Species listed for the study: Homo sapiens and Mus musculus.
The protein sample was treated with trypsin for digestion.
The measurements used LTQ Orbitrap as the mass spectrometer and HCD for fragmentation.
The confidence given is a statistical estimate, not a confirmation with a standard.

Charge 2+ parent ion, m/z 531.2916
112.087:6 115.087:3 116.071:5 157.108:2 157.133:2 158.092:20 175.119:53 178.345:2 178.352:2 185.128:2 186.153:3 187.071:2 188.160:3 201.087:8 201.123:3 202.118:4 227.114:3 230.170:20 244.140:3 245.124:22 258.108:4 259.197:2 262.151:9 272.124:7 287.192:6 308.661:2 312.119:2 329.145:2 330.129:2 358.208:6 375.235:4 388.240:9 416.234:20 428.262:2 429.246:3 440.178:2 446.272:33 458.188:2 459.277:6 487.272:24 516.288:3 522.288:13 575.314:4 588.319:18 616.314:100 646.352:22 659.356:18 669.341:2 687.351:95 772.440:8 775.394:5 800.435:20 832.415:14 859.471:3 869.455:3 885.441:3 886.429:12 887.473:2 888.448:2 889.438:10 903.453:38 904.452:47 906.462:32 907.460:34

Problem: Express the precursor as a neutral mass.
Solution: Multiplying (m/z − 1.00728) by 2 gives a neutral mass of 1060.569 Da.

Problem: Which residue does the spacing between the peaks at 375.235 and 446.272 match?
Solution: It works out to 71.037, which fits alanine (A) (residue mass 71.037).

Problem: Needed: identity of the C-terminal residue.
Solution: R, that is, arginine.

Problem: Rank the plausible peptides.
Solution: {"(tmt)-GEAEALSR": "99%"}

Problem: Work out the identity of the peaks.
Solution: Imm-R-NH3 at 112.09, y1-H2O+ at 157.11, int AL-CO at 157.13, y1-NH3+ at 158.09, y1+ at 175.12, int AL at 185.13, int EA at 201.09, int LS at 201.12, tag ion at 230.17, y2-H2O+ at 244.14, y2-NH3+ at 245.12, a1+ at 259.20, y2+ at 262.15, int AEA at 272.12, b1+ at 287.19, int EAE-H2O at 312.12, int EAE at 330.13, y3-NH3+ at 358.21, y3+ at 375.24, a2+ at 388.24, b2+ at 416.23, y4-H2O+ at 428.26, y4-NH3+ at 429.25, y4+ at 446.27, a3+ at 459.28, b3+ at 487.27, prec-H2O++ at 522.29, y5+ at 575.31, a4+ at 588.32, b4+ at 616.31, y6+ at 646.35, a5+ at 659.36, b5-H2O+ at 669.34, b5+ at 687.35, a6+ at 772.44, y7+ at 775.39, b6+ at 800.44, a7+ at 859.47, b7-H2O+ at 869.46, b7+ at 887.47

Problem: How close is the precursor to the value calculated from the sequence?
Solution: Theoretical m/z = 531.2931, thus error = -2.8 ppm.

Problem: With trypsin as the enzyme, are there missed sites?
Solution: No missed cleavages.

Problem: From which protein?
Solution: Partner of Y14 and mago (PYM1, Q9BRP8, Homo sapiens), residues 104 to 111.

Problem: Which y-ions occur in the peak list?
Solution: y1, y2, y3, y4, y5, y6 and y7.